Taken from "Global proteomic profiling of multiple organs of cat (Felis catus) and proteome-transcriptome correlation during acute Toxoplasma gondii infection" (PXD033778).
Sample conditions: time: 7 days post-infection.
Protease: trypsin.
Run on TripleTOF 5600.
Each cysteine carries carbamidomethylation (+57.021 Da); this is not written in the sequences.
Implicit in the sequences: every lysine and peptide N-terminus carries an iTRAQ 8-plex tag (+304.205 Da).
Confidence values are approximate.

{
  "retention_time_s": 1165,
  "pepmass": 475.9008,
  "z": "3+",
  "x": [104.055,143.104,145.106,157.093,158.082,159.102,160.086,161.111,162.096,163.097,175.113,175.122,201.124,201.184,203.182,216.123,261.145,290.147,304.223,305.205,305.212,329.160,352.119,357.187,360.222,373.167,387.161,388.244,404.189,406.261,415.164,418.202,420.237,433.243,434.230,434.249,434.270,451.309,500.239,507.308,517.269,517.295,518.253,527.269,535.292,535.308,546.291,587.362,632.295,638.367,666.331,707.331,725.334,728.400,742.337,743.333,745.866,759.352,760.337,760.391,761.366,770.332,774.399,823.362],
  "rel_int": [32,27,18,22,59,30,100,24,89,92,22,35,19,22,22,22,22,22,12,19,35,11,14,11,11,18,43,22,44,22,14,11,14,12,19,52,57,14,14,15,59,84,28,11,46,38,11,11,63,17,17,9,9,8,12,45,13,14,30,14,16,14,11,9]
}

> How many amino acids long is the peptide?
Number of residues: 9.

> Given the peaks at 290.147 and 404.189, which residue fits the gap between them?
Delta = 114.042; match: asparagine (N) (residue mass 114.043).

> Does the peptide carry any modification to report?
None.

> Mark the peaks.
104.055: M immonium
175.122: y1
290.147: y2
305.212: intact tag
387.161: y3-NH3
404.189: y3
406.261: a1
434.249: b1
500.239: y4-NH3
507.308: a2
517.269: y4
517.295: b2-H2O
535.308: b2
632.295: y5
666.331: b3
742.337: y6-H2O
743.333: y6-NH3

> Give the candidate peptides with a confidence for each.
ETMQDLNDR - 99%